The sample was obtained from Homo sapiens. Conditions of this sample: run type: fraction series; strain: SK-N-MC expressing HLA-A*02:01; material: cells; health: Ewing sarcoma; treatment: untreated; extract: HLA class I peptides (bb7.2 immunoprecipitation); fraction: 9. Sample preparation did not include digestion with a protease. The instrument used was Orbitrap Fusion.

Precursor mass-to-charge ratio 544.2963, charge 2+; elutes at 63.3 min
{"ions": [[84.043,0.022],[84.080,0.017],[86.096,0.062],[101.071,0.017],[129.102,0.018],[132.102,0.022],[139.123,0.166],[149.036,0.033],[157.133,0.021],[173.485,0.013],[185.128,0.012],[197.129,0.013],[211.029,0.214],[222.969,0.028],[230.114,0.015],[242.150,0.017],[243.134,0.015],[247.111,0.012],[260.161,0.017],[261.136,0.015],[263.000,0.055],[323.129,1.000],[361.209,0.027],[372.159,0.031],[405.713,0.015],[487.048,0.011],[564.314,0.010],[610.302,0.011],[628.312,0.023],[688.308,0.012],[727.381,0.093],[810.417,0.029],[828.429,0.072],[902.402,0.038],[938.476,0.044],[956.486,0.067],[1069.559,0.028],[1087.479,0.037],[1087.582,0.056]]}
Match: (-17.03)-QLM(+15.99)KQVTQL
ID confidence: very strong, 99%
Modifications: cyclisation to pyroglutamate on the N-terminus and oxidation on M3; Molecular formula: C47H82N12O15S; Monoisotopic mass: 1086.5743 Da; Precursor error: +3.4 ppm; Share of listed intensity explained: 28%; Protein match: Eukaryotic translation initiation factor 4 gamma 1 (EIF4G1, Q04637); Measured neutral mass: 1086.578 Da; Order taken from the database: Q1-M3, K4-Q5
Ion assignments: a1 at 84.043, imm. K-NH3 at 84.080, imm. L/I at 86.096, imm. Q at 101.071, y1 at 132.102, a2 at 197.129, y2-H2O at 242.150, y2-NH3 at 243.134, y2 at 260.161, y3 at 361.209, b3 at 372.159, b7-H2O^2+ at 405.713, b5-CH4SO at 564.314, b5-H2O at 610.302, b5 at 628.312, b6 at 727.381, b7-H2O at 810.417, b7 at 828.429, b8-H2O at 938.476, b8 at 956.486, p at 1087.582